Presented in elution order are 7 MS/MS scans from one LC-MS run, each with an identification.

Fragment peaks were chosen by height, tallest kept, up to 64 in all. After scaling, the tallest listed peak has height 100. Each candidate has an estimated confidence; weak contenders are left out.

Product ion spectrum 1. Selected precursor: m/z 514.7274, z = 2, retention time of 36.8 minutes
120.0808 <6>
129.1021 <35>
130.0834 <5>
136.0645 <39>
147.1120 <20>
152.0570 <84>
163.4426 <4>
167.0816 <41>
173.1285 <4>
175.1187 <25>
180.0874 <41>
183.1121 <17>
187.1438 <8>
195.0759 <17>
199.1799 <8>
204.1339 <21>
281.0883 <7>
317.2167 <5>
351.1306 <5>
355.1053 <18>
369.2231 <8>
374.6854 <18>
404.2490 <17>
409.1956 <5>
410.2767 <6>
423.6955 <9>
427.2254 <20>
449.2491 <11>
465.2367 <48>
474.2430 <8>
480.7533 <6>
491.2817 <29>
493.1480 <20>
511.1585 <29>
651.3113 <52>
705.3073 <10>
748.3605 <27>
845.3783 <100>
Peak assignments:
ion	m/z
y6	651.3113
y1-H2O	129.1021
y5	491.2817
y7	748.3605
y2	204.1339
y1	147.1120
y7 2+	374.6854
y4	404.2490
b2-H3PO4	183.1121
b2	281.0883
y8-H3PO4 2+	409.1956
y3	317.2167
Peptide call: LS(+79.97)PC(+57.02)SSIGK (99%)
Mods: phosphorylation on S2 and carbamidomethylation on C4
Monoisotopic mass: 1027.4409 Da
Protein: Rap guanine nucleotide exchange factor 1 (RAPGEF1, Q13905)
Stretches of unproven order: L1-S2

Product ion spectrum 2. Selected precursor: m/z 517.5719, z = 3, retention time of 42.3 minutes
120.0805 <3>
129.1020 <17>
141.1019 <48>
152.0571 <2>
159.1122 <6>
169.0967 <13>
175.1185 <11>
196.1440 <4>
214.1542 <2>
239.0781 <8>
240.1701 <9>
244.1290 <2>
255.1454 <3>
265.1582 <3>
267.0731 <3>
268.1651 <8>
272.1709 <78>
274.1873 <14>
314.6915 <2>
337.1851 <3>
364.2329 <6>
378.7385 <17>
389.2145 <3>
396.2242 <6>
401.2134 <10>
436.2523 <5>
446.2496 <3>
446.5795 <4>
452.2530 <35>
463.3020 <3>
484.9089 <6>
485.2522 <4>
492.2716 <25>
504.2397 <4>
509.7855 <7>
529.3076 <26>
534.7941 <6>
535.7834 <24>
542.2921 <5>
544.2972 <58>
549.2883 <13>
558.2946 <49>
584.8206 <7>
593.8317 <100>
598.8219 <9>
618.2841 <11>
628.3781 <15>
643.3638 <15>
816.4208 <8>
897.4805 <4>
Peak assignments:
ion	m/z
y10-H3PO4 2+	593.8317
y2	272.1709
y9-H3PO4 2+	544.2972
y4	529.3076
y6 2+	378.7385
y5	628.3781
y11-H3PO4 2+	643.3638
b2-H3PO4	169.0967
y1	175.1185
y3	401.2134
b3-H3PO4	268.1651
a2	239.0781
y8 2+	509.7855
precursor-H3PO4 3+	484.9089
y7 2+	436.2523
Imm-F	120.0805
b2	267.0731
y4 2+	265.1582
y2-NH3	255.1454
y5 2+	314.6915
internal DK	244.1290
Peptide call: S(+79.97)VVS(+79.97)FDKVKEPR (99%)
Mods: phosphorylation on S1 and phosphorylation on S4
Monoisotopic mass: 1549.6943 Da
Protein: Scaffold attachment factor B1 (SAFB, Q15424)
Stretches of unproven order: S1-V2, V3-S4

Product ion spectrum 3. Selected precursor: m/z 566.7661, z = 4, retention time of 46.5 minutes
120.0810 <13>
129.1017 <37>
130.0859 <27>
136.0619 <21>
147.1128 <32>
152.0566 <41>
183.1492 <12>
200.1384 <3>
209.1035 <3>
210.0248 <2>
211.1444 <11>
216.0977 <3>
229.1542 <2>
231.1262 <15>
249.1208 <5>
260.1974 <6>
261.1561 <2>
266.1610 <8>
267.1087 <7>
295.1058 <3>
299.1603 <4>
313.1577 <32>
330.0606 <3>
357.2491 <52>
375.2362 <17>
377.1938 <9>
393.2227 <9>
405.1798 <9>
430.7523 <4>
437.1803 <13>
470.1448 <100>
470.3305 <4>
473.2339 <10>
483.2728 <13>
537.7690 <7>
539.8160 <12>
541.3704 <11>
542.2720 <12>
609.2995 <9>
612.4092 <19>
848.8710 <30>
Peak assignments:
ion	m/z
y3	357.2491
y1-H2O	129.1017
y1	147.1128
b15-H3PO4 2+	848.8710
y1-NH3	130.0859
y6	612.4092
y7 2+	375.2362
y9 2+	483.2728
Imm-F	120.0810
b7-H3PO4 2+	437.1803
internal IP-CO	183.1492
b4	542.2720
y10 2+	539.8160
y5	541.3704
internal IP	211.1444
b3-H2O	377.1938
internal HAAI	393.2227
b2	266.1610
internal HE	267.1087
y2	260.1974
y4	470.3305
y8-H2O 2+	430.7523
internal TN	216.0977
internal HA	209.1035
Peptide call: KHEFM(+15.99)S(+79.97)DTNLSEHAAIPLK (90%) / KHEFM(+15.99)SDT(+79.97)NLSEHAAIPLK (5%)
Mods: oxidation on M5 and phosphorylation on S6
Monoisotopic mass: 2263.0344 Da
Protein: Dedicator of cytokinesis protein 2 (DOCK2, Q92608)
Stretches of unproven order: K1-H2, E3-F4, M5-N9, S11-E12

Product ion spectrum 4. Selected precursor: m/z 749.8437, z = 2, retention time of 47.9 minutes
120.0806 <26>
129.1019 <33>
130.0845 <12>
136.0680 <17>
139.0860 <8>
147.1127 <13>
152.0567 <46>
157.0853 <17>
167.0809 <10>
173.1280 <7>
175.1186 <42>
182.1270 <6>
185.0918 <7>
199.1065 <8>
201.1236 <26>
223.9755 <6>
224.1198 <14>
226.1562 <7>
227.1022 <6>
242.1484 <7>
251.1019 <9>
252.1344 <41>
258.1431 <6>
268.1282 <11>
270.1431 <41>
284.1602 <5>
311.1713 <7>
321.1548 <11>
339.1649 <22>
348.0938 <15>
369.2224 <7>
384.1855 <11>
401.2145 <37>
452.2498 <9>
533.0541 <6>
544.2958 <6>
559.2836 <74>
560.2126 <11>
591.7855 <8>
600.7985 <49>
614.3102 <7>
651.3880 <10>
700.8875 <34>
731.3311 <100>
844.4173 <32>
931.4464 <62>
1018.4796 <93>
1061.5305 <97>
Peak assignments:
ion	m/z
y7	731.3311
y10	1018.4796
y5	559.2836
y9	931.4464
y12-H3PO4 2+	600.7985
y1	175.1186
b3-H3PO4	270.1431
y3	401.2145
y8	844.4173
b2	201.1236
y3-NH3	384.1855
internal PE-CO	199.1065
a2	173.1280
internal SLG	258.1431
internal PE	227.1022
Peptide call: LSS(+79.97)LSSLGDSAPER (98%)
Mods: phosphorylation on S3
Monoisotopic mass: 1497.6712 Da
Protein: Rho guanine nucleotide exchange factor 11 (ARHGEF11, O15085)
Stretches of unproven order: L1-S2, S3-L4, G8-D9, S10-A11, P12-E13

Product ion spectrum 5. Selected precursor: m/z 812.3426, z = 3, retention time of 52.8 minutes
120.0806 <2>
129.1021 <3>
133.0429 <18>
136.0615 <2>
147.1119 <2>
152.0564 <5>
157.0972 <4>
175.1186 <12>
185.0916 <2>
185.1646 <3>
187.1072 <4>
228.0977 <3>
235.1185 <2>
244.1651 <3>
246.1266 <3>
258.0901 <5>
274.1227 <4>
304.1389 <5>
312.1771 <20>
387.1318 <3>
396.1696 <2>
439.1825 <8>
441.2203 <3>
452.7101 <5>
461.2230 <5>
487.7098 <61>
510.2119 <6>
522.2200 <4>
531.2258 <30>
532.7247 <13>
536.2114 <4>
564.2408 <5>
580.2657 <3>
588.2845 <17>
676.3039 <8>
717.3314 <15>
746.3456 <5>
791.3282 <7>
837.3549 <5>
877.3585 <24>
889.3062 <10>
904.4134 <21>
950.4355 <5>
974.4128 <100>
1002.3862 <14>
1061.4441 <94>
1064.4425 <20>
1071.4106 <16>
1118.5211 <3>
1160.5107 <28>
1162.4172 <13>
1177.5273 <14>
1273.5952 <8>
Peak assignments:
ion	m/z
y7	974.4128
y8	1061.4441
y7 2+	487.7098
y8 2+	531.2258
y9	1160.5107
y6	877.3585
b9-H3PO4	904.4134
b10-H3PO4	1064.4425
y2	312.1771
Imm-C(cam)	133.0429
y4	588.2845
y5	717.3314
b11-H3PO4	1177.5273
b9	1002.3862
b10-H3PO4 2+	532.7247
b10	1162.4172
y1	175.1186
b8	889.3062
b7-H3PO4	676.3039
y6 2+	439.1825
y10	1273.5952
b8-H3PO4	791.3282
b9-H3PO4 2+	452.7101
internal PC(+57.02)	258.0901
internal PHDVD	564.2408
y8-H2O 2+	522.2200
internal SP-CO	157.0972
internal VS	187.1072
internal LC(+57.02)	274.1227
internal PC(+57.02)E	387.1318
y3	441.2203
b3-H3PO4	228.0977
internal LC(+57.02)-CO	246.1266
internal SP	185.0916
b8-H3PO4 2+	396.1696
internal PH	235.1185
Imm-F	120.0806
Peptide call: SAS(+79.97)PHDVDLC(+57.02)LVSPC(+57.02)EFEHR (90%) / S(+79.97)ASPHDVDLC(+57.02)LVSPC(+57.02)EFEHR (5%)
Mods: phosphorylation on S3, carbamidomethylation on C10 and carbamidomethylation on C15
Monoisotopic mass: 2434.0083 Da
Protein: Microtubule-associated protein 1S (MAP1S, Q66K74)
Stretches of unproven order: S1-D8

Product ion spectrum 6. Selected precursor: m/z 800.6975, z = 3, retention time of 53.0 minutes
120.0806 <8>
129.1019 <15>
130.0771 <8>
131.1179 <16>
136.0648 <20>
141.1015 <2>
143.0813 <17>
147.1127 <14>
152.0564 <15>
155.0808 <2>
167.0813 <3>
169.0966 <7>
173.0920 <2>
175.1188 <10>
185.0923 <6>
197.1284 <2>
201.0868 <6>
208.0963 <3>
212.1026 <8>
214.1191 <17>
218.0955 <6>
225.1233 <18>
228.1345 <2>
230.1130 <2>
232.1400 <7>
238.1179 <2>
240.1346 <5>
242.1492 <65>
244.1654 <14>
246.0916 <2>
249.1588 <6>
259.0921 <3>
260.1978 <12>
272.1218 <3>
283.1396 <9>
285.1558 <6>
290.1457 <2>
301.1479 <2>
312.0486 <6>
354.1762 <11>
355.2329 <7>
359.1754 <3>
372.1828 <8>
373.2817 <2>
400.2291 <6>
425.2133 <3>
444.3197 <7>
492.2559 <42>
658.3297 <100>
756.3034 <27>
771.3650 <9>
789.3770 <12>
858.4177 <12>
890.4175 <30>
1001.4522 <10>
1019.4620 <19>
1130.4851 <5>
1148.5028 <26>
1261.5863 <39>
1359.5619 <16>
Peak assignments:
ion	m/z
b2	143.0813
b3	214.1191
y1-H2O	129.1019
y1	147.1127
y2	260.1978
y8-H3PO4	858.4177
b5-H2O	354.1762
b10	771.3650
y4	444.3197
b4	285.1558
b6-H2O	425.2133
y3	373.2817
Peptide call: AAAASAAEAGIATTGTEDS(+79.97)DDALLK (85%)
Mods: phosphorylation on S19
Monoisotopic mass: 2399.0741 Da
Stretches of unproven order: S5-G10, I11-D21

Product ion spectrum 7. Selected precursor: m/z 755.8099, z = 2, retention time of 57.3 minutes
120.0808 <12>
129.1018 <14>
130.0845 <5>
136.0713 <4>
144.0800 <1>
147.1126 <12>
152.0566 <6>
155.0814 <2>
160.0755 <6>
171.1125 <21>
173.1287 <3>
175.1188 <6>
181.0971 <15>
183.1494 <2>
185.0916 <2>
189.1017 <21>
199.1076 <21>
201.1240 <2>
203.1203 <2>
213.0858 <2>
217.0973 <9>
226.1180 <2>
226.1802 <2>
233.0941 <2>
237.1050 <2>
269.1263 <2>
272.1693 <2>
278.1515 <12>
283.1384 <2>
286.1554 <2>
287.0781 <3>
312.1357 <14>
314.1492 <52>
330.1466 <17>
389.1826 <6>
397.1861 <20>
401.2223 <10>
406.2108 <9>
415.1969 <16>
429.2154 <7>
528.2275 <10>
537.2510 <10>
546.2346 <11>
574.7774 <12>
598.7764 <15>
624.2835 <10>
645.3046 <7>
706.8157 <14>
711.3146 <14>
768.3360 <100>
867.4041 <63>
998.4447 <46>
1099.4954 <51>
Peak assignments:
ion	m/z
y7	768.3360
y8	867.4041
b3-H3PO4	314.1492
y10	1099.4954
y9	998.4447
internal PT	199.1076
internal PT-CO	171.1125
internal PTM	330.1466
b4-H3PO4	415.1969
y11 2+	598.7764
internal PT-H2O	181.0971
y6	711.3146
internal PTM-H2O	312.1357
precursor-H3PO4 2+	706.8157
y1-H2O	129.1018
y1	147.1126
y2	278.1515
Imm-F	120.0808
b5-H3PO4	546.2346
y4	537.2510
y5	624.2835
y3	406.2108
b2-H3PO4	217.0973
b6-H3PO4	645.3046
internal PTMV	429.2154
y3-NH3	389.1826
y1-NH3	130.0845
a2	287.0781
internal TM	233.0941
Peptide call: S(+79.97)FPTMVGSSMQMK (99%)
Mods: phosphorylation on S1
Monoisotopic mass: 1509.6067 Da
Protein: Trafficking kinesin-binding protein 1 (TRAK1, Q9UPV9)
Stretches of unproven order: S1-F2

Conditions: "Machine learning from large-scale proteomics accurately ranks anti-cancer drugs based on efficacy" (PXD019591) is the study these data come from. The analysed material came from Homo sapiens. The proteins were cleaved with trypsin. The mass spectrometer used for acquisition was Q Exactive Plus.